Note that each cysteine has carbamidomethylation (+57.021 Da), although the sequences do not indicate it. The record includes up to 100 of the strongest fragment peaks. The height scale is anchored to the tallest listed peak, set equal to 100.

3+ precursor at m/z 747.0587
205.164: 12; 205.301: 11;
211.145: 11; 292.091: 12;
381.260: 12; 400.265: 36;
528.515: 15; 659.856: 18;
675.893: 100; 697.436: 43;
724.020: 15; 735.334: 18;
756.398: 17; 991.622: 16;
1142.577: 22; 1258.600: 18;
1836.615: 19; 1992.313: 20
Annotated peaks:
400.265,y3 +PKR
697.436,y6 +PSL
1142.577,y10
756.398,b7
Peptide call: M(+15.99)PAEIVVLLDSEDNPSLPKR
Chance of being right: 60%
Competing matches: nothing close
Neutral mass: 2238.154 Da

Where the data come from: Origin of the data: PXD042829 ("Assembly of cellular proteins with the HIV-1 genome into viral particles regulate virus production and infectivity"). organism=Homo sapiens. enzyme=trypsin. Instrument: Q Exactive. Fragment m/z values are singly charged equivalents where a charge could be assigned, and as recorded otherwise.